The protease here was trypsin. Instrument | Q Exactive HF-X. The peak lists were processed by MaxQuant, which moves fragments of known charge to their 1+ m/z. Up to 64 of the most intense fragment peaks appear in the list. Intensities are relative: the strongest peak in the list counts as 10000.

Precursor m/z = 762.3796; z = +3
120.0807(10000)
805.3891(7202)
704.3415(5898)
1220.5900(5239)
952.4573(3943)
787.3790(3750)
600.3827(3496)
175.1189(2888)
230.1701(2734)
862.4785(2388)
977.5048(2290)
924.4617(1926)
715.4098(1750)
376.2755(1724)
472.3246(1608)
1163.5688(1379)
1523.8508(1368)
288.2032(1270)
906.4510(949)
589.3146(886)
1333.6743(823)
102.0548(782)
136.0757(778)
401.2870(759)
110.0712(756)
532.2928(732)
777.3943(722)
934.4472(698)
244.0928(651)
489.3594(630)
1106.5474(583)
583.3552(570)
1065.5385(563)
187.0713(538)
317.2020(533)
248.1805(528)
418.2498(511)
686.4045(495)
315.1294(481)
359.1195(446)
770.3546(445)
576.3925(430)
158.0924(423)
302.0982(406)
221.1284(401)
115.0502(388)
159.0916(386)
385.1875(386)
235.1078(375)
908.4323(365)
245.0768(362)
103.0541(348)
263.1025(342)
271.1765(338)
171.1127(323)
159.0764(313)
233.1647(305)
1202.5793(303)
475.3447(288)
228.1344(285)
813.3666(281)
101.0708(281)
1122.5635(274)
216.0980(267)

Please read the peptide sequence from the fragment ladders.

The uncharged mass of the precursor at m/z 762.3796 (3+) is 2284.117 Da.

With water plus a proton (19.018) as the starting point, the y ladder from the C-terminus reads:
y1 175.1189: +156.1011 = R
y2 288.2032: +113.0843 = L/I
y3 401.2870: +113.0838 = L/I
y4 472.3246: +71.0376 = A
y5 600.3827: +128.0581 = Q
y6 715.4098: +115.0271 = D
y7 862.4785: +147.0687 = F
y8 977.5048: +115.0263 = D
y9 1106.5474: +129.0426 = E
y10 1163.5688: +57.0214 = G
y11 1220.5900: +57.0212 = G
y12 1333.6743: +113.0843 = L/I
Remaining mass between the last y ion and MH+: 951.45 = a stretch that the mass alone does not identify

b ions in order from the N-terminus, measured from a proton (1.007):
b1 317.2020: +316.1947 = S with the terminal +229.16
b2 418.2498: +101.0478 = T
b3 532.2928: +114.0430 = N
b4 589.3146: +57.0218 = G
b5 704.3415: +115.0269 = D
b6 805.3891: +101.0476 = T
b7 952.4573: +147.0682 = F
b8 1065.5385: +113.0812 = L/I
b9 1122.5635: +57.0250 = G

Calculated mass 2284.117 Da; matched peptide (+229.16)-STNGDTFLGGEDFDQALLR. Telling L from I takes more than these masses.

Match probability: 0.99
Matched peaks: 175.1189 [y1]; 288.2032 [y2]; 401.2870 [y3]; 472.3246 [y4]; 600.3827 [y5]; 715.4098 [y6]; 862.4785 [y7]; 977.5048 [y8]; 1106.5474 [y9]; 1163.5688 [y10]; 1220.5900 [y11]; 1333.6743 [y12]; 934.4472 [y17^2]; 317.2020 [b1]; 418.2498 [b2]; 532.2928 [b3]; 589.3146 [b4]; 704.3415 [b5]; 805.3891 [b6]; 952.4573 [b7]; 1065.5385 [b8]; 1122.5635 [b9]; 158.0924 [y1-NH3]; 271.1765 [y2-NH3]; 583.3552 [y5-NH3]; 1202.5793 [y11-H2O]; 787.3790 [b6-H2O]; 777.3943 [a6]; 924.4617 [a7]; 115.0502 [internal-GG]; 159.0764 [internal-GE-CO]; 171.1127 [internal-LG]; 187.0713 [internal-GE]; 216.0980 [internal-TN]; 228.1344 [internal-LGG]; 235.1078 [internal-DF-CO]; 244.0928 [internal-DQ]; 245.0768 [internal-ED]; 263.1025 [internal-DF]; 302.0982 [internal-GED]; 315.1294 [internal-DQA]; 359.1195 [internal-GGED]; 101.0708 [imm(Q)]; 102.0548 [imm(E)]; 120.0807 [imm(F)]; 230.1701 [whole tag]